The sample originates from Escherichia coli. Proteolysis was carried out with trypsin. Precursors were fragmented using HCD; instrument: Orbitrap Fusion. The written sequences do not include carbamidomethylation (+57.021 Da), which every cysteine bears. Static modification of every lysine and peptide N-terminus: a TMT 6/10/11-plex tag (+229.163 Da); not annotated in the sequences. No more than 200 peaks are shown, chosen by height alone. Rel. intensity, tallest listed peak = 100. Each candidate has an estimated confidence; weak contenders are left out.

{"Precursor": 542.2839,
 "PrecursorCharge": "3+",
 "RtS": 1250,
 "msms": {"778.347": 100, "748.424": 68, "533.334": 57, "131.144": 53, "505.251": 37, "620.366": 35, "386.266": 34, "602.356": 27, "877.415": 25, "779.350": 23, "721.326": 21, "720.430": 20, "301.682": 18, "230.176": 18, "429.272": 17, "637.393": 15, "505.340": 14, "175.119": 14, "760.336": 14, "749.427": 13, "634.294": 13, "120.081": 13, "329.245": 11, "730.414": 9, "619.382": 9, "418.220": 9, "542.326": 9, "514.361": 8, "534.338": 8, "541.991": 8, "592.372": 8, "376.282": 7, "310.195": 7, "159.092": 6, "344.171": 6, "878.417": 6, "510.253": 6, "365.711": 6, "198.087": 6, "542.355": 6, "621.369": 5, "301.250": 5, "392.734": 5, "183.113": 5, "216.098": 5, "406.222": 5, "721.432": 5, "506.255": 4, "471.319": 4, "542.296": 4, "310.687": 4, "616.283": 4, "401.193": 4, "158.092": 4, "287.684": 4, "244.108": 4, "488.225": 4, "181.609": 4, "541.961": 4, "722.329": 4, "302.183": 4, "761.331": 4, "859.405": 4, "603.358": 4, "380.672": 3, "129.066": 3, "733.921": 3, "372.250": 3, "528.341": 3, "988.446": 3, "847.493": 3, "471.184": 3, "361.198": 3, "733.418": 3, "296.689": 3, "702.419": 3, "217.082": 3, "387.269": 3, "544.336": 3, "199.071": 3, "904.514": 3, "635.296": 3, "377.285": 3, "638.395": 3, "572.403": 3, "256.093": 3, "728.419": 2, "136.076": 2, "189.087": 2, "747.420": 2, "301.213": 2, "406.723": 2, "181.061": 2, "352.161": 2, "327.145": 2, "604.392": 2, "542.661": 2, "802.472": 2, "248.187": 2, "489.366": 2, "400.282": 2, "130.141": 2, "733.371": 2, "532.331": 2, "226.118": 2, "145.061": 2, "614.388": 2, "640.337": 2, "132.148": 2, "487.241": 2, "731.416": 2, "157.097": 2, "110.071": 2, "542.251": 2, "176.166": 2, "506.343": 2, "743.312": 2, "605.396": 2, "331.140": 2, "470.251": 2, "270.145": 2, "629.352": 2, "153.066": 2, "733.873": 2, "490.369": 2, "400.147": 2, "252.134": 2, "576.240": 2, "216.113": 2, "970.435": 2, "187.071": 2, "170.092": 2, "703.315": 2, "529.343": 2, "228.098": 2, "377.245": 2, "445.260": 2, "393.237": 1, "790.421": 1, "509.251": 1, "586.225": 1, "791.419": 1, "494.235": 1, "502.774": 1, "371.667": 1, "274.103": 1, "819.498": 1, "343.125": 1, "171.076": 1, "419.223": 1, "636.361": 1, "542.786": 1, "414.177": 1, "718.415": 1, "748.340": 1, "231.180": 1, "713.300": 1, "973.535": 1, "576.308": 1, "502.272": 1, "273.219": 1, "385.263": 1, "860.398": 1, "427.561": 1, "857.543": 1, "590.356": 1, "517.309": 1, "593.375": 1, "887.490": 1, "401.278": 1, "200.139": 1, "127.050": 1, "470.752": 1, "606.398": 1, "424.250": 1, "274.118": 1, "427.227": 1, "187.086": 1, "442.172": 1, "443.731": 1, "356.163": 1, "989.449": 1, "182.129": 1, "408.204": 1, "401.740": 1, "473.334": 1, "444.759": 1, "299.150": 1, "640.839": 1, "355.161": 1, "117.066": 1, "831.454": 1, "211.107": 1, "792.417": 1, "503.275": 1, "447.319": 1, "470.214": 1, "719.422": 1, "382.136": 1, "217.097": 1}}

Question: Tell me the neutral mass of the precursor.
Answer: The calculation (m/z − 1.00728) × 3 returns 1623.830 Da.

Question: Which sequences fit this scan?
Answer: VGFSQVGSESGWR
Match probability: 99%

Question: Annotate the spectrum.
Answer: 175.119 (y1+) | 361.198 (y2+) | 418.220 (y3+) | 505.251 (y4+) | 634.294 (y5+) | 721.326 (y6+) | 778.347 (y7+) | 877.415 (y8+) | 620.366 (b4+) | 748.424 (b5+) | 847.493 (b6+) | 904.514 (b7+) | 158.092 (y1-NH3+) | 344.171 (y2-NH3+) | 401.193 (y3-NH3+) | 487.241 (y4-H2O+) | 488.225 (y4-NH3+) | 616.283 (y5-H2O+) | 703.315 (y6-H2O+) | 352.161 (y6-H2O++) | 760.336 (y7-H2O+) | 380.672 (y7-H2O++) | 859.405 (y8-H2O+) | 988.446 (y9-NH3+) | 494.235 (y9-H2O++) | 602.356 (b4-H2O+) | 730.414 (b5-H2O+) | 887.490 (b7-NH3+) | 973.535 (b8-H2O+) | 117.066 (internal GS-CO) | 127.050 (internal GS-H2O) | 145.061 (internal GS) | 157.097 (internal VG) | 189.087 (internal SE-CO) | 198.087 (internal SQ-H2O) | 199.071 (internal SE-H2O) | 216.098 (internal SQ) | 216.113 (internal GW-CO) | 217.082 (internal SE) | 244.108 (internal GW) | 256.093 (internal GSE-H2O) | 274.103 (internal GSE) | 331.140 (internal SGW) | 120.081 (immonium F) | 159.092 (immonium W) | 130.141 (tag reporter) | 131.144 (tag reporter) | 132.148 (tag reporter isotope) | 419.223 (y3+ isotope) | 506.255 (y4+ isotope) | 603.358 (b4-H2O+ isotope) | 621.369 (b4+ isotope) | 635.296 (y5+ isotope) | 722.329 (y6+ isotope) | 731.416 (b5-H2O+ isotope) | 749.427 (b5+ isotope) | 779.350 (y7+ isotope) | 878.417 (y8+ isotope) | 989.449 (y9-NH3+ isotope)

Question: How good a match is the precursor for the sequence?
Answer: Since the calculated m/z is 542.2809, the error works out to +5.6 ppm.

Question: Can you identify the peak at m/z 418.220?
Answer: m/z 418.220, ion y3+, the last 3 residues (GWR), charge 1+.